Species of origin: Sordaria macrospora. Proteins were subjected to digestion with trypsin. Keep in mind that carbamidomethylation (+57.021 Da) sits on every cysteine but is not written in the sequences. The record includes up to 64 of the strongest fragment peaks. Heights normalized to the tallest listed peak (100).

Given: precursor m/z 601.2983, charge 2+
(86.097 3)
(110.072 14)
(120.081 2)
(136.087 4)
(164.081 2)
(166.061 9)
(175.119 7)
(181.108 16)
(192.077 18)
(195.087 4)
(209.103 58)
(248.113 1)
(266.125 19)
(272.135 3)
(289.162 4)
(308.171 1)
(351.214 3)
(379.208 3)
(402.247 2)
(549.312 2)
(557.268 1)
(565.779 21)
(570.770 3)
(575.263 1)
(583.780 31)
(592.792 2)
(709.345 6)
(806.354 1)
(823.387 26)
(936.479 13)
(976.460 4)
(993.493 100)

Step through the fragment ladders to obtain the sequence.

Converting the precursor at m/z 601.2983 (2+) to neutral mass gives 1200.582 Da.

y ladder, read from the C-terminal end, beginning with water plus a proton (19.018):
y1 175.119: +156.101 = R
y2 289.162: +114.043 = N
y3 402.247: +113.085 = L/I
y4 549.312: +147.065 = F
y5 709.345: +160.033 = C(+57.02)
y6 823.387: +114.042 = N
y7 936.479: +113.092 = L/I
y8 993.493: +57.014 = G
Last y ion to whole peptide (MH+): 208.10 = possibly A + H

b series (read from the N-terminus; start 1.007, a proton):
b2 209.103: +208.096 = possibly A + H
b3 266.125: +57.022 = G
b4 379.208: +113.083 = L/I

Putting the steps together: [gap 208.096]GLNCFLNR. This is not a full sequence. Each L may be isoleucine.

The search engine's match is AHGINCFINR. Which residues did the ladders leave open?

AH weighs 208.096, for the gap of 208.096.
The peptide's calculated mass is 1200.582 Da.

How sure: 99%
Matched peaks: 175.119 = y1+, 289.162 = y2+, 402.247 = y3+, 549.312 = y4+, 709.345 = y5+, 823.387 = y6+, 936.479 = y7+, 993.493 = y8+, 565.779 = y9++, 209.103 = b2+, 266.125 = b3+, 379.208 = b4+, 272.135 = y2-NH3+, 806.354 = y6-NH3+, 976.460 = y8-NH3+, 557.268 = y9-NH3++, 248.113 = b3-H2O+, 181.108 = a2+, 351.214 = a4+, 195.087 = internal-HG, 308.171 = internal-HGI, 86.097 = Imm-L/I, 110.072 = Imm-H, 120.081 = Imm-F